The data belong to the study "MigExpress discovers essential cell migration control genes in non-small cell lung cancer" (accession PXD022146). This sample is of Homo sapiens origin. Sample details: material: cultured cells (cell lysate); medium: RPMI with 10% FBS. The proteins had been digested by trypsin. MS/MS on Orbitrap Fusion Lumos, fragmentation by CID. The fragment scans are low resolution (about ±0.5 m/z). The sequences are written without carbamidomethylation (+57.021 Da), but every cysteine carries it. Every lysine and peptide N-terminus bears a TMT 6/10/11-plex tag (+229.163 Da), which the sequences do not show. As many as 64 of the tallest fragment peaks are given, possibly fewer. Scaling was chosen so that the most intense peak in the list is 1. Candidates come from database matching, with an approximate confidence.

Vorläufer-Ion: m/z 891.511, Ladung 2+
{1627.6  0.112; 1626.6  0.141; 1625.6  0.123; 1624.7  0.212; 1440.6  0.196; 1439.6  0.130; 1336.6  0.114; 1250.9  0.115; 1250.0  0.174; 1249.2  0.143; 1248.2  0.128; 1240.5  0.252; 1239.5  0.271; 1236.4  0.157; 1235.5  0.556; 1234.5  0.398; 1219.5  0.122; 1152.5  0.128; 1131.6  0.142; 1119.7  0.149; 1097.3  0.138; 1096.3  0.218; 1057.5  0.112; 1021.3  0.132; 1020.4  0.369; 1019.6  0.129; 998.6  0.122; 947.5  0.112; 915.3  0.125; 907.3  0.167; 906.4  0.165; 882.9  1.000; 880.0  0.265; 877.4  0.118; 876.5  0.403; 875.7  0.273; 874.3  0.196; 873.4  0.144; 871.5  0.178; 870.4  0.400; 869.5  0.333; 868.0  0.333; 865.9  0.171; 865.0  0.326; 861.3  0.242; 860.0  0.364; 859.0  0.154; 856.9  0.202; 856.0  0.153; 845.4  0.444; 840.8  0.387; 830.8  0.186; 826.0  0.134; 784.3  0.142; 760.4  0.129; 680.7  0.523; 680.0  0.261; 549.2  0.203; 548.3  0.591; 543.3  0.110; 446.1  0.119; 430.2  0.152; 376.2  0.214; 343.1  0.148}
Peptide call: LSISFENVDTAK (confidence 0.99)
Modified residues: only the fixed ones; Elemental formula: C74[13C]8H134N16[15N]2O25; Calculated mass: 1780.9977 Da; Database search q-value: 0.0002; Protein match: Gamma-tubulin complex component 5 (TUBGCP5, Q96RT8); Location: 777-788; Species: Homo sapiens; Measured neutral mass: 1781.007 Da; Order not shown by the fragments: F5-E6, V8-D9, T10-A11
Annotation: 343.1 -> b1+, 376.2 -> y1+, 430.2 -> b2+, 543.3 -> b3+, 548.3 -> y3+, 549.2 -> y3+ 13C, 876.5 -> y6+, 877.4 -> y6+ 13C, 882.9 -> p-H2O++, 906.4 -> b6+, 1020.4 -> b7+, 1021.3 -> b7+ 13C, 1152.5 -> y8+, 1234.5 -> b9+, 1239.5 -> y9+, 1240.5 -> y9+ 13C, 1439.6 -> y11+